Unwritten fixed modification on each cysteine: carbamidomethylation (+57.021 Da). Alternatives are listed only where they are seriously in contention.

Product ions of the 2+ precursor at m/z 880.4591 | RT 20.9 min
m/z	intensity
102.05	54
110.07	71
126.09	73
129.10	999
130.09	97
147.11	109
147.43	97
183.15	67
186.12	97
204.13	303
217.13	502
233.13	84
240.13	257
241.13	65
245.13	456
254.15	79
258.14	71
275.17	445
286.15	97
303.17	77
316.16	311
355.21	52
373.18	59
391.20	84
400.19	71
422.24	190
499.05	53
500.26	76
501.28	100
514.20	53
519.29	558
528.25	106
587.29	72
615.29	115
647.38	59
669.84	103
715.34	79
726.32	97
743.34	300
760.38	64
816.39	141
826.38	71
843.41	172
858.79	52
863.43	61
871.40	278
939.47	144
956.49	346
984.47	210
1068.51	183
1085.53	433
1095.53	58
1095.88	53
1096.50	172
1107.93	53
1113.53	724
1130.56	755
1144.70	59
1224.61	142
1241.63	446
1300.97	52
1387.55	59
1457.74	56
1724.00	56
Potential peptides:
  RENQSQQLEKPFAGK (prob. 0.99)
PTMs: none; Theoretical neutral mass: 1758.9013 Da; Explained intensity: 72%; Bond coverage: 13 of 14; Measured neutral mass: 1758.904 Da
Labelled peaks:
147.11,y1
204.13,y2
275.17,y3
422.24,y4
519.29,y5
647.38,y6
286.15,b2
400.19,b3
528.25,b4
615.29,b5
743.34,b6
871.40,b7
984.47,b8
1113.53,b9
1241.63,b10
669.84,b11++
129.10,y1-H2O
130.09,y1-NH3
186.12,y2-H2O
258.14,y3-NH3
1457.74,y13-NH3
726.32,b6-NH3
1095.53,b9-H2O
1096.50,b9-NH3
1224.61,b10-NH3
500.26,a4
587.29,a5
956.49,a8
1085.53,a9
217.13,int. PF-CO
245.13,int. PF
316.16,int. PFA
373.18,int. PFAG
102.05,imm. E

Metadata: Recorded for this sample: run type: standard. The fragments were produced by HCD. The peptides are synthetic standards.